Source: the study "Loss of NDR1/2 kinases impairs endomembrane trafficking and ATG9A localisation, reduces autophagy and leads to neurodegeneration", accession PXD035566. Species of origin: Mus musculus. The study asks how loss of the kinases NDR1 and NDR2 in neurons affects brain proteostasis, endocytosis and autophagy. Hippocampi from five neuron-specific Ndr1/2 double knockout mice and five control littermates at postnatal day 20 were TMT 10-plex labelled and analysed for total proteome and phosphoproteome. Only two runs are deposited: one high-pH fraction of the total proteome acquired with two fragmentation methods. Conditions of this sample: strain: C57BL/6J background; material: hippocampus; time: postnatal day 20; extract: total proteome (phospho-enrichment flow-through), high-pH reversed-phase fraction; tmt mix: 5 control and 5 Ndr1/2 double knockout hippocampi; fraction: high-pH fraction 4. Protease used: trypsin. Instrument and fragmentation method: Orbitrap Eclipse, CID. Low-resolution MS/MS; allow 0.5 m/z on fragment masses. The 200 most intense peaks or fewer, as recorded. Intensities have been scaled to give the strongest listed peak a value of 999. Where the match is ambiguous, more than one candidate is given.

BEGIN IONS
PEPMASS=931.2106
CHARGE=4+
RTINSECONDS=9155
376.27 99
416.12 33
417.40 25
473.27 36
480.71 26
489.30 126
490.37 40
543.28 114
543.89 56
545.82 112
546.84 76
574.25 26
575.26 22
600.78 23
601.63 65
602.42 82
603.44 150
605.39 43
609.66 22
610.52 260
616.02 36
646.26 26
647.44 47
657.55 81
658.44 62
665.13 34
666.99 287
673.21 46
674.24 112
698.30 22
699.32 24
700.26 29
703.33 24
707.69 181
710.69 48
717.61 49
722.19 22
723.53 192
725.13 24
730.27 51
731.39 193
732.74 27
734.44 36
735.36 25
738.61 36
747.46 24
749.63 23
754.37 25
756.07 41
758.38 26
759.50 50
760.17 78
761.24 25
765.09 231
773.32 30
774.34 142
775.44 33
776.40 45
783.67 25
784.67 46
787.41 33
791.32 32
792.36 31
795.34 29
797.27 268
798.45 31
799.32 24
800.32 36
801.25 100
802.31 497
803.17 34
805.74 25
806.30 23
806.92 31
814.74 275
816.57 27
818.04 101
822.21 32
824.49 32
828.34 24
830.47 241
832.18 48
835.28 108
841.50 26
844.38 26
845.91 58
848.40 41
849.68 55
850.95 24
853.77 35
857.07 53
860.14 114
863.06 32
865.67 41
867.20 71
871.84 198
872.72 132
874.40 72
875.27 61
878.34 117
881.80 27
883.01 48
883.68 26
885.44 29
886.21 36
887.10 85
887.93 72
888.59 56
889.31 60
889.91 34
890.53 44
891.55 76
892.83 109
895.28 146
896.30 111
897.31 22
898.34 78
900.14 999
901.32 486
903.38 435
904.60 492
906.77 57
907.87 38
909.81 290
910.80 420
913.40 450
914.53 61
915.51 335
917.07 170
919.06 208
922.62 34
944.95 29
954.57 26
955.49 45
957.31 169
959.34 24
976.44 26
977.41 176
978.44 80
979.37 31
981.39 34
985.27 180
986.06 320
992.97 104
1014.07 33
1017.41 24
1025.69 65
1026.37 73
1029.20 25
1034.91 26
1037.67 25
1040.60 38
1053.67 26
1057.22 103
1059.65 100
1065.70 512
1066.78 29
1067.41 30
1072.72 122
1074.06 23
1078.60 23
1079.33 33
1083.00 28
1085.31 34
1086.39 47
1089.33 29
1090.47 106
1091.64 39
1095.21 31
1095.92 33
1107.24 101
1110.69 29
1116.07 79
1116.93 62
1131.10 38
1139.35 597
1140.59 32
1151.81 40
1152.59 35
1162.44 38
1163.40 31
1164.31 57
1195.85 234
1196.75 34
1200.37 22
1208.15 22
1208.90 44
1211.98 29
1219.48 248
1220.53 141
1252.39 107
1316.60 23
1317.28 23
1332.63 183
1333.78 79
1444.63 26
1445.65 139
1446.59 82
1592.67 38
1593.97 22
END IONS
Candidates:
* (tmt)-IFDENELELLM(ox)C(cam)GLGDVDVNDWREHTK(tmt)	0.99
Matched intensity: 27%
Backbone bonds with an ion: 14 of 26
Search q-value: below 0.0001
Protein's organism: Mus musculus
Assignments:
mz,ion
376.27,y1
543.28,y6++
765.09,y10++
900.14,y13++
957.31,y14++
1065.70,y16++
1139.35,y17++
1252.39,y19++
835.28,y19+++
878.34,y20+++
605.39,b3
734.44,b4
848.40,b5
977.41,b6
1090.47,b7
1219.48,b8
1332.63,b9
1445.65,b10
830.47,b5-H2O
1195.85,y18++ or b19-H2O++
978.44,b6 isotope
1091.64,b7 isotope
1220.53,b8 isotope
1333.78,b9 isotope
1446.59,b10 isotope